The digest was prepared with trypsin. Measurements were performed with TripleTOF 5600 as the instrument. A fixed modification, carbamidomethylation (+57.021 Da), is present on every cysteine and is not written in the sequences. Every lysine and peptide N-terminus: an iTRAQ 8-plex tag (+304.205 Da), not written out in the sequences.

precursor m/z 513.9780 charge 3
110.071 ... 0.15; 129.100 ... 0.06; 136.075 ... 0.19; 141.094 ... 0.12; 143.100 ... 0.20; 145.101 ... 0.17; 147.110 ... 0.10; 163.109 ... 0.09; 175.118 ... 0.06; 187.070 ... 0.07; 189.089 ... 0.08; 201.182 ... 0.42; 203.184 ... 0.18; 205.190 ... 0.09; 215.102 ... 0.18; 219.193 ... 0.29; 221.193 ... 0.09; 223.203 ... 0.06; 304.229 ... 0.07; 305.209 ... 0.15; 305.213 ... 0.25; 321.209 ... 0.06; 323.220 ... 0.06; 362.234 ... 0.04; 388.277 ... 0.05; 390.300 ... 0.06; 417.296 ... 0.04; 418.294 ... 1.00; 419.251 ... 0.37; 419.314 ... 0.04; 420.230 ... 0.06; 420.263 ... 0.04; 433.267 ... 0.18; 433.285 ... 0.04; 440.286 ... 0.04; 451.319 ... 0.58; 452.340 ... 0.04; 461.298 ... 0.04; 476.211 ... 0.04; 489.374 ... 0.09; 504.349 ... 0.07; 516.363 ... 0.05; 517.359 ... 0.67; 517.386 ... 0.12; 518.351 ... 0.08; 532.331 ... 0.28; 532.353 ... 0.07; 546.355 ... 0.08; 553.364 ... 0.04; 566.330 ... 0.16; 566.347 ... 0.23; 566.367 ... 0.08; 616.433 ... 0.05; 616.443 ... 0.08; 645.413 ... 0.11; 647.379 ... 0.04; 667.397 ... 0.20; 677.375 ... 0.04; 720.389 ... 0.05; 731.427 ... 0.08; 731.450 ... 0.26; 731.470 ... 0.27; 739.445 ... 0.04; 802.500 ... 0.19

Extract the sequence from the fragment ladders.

The precursor at m/z 513.9780, charge 3+, has a neutral mass of 1538.912 Da.

y ions: C-terminus first, starting mass water plus a proton (19.018):
y1 451.319: +432.301 = K(+304.21)
y2 566.347: +115.028 = D
y3 667.397: +101.050 = T
Taking the last y ion from MH+ leaves 872.52 = residues left unassigned

Series: b; read from: N-terminus; start: a proton (1.007):
b1 418.294: +417.287 = L/I with the terminal +304.21
b2 517.359: +99.065 = V
b3 616.433: +99.074 = V
b4 731.470: +115.037 = D
b5 802.500: +71.030 = A

b 802.500 plus y 667.397 differs from the neutral mass plus two protons by 71.03 = A

The match is LVVDAATDK (calculated mass 1538.913 Da). Note that the steps do not separate L from I.

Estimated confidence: near certain, 99%
Interpreted peaks:
  451.319 y1
  566.347 y2
  667.397 y3
  418.294 b1
  517.359 b2
  616.433 b3
  731.470 b4
  802.500 b5
  390.300 a1
  489.374 a2
  305.213 whole tag